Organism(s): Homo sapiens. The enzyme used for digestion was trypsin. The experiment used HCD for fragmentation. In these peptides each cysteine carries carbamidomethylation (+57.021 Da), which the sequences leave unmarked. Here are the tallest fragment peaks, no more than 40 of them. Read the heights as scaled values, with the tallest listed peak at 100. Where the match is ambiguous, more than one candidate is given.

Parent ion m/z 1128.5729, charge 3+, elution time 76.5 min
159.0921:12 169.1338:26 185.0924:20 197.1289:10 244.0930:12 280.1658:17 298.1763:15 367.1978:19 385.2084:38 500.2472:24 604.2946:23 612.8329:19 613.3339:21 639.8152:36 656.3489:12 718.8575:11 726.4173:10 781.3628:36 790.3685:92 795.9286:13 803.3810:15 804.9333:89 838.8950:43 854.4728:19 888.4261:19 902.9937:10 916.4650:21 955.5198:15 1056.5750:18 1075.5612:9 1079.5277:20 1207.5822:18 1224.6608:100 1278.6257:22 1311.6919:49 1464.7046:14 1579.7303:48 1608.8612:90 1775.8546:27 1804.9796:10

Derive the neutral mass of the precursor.
Take the m/z, subtract 1.00728, multiply what remains by 3, and you get 3382.697 Da.

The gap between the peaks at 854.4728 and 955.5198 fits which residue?
Taking the difference yields 101.0470, in agreement with threonine (T), residue mass 101.0477.

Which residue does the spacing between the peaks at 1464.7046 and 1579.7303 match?
Gap of 115.0257 observed, consistent with residue mass 115.0269 for aspartate (D).

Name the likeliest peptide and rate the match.
#1 ENIATHHLYQAWDPVPSLSPATTGALISHEK | very strong, 98%

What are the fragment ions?
500.2472 [y4] | 613.3339 [y5] | 726.4173 [y6] | 854.4728 [y8] | 955.5198 [y9] | 1056.5750 [y10] | 1224.6608 [y12] | 612.8329 [y12^2+] | 1311.6919 [y13] | 656.3489 [y13^2+] | 1608.8612 [y16] | 804.9333 [y16^2+] | 1804.9796 [y18] | 902.9937 [y18^2+] | 244.0930 [b2] | 803.3810 [b7] | 916.4650 [b8] | 1079.5277 [b9] | 1207.5822 [b10] | 604.2946 [b10^2+] | 1278.6257 [b11] | 639.8152 [b11^2+] | 1464.7046 [b12] | 1579.7303 [b13] | 790.3685 [b13^2+] | 838.8950 [b14^2+] | 1775.8546 [b15] | 888.4261 [b15^2+] | 795.9286 [y16-H2O^2+] | 781.3628 [b13-H2O^2+] | 169.1338 [int. PV-CO] | 185.0924 [int. PS] | 197.1289 [int. PV] | 280.1658 [int. PSL-H2O] | 298.1763 [int. PSL] | 385.2084 [int. PSLS] | 159.0921 [W immonium]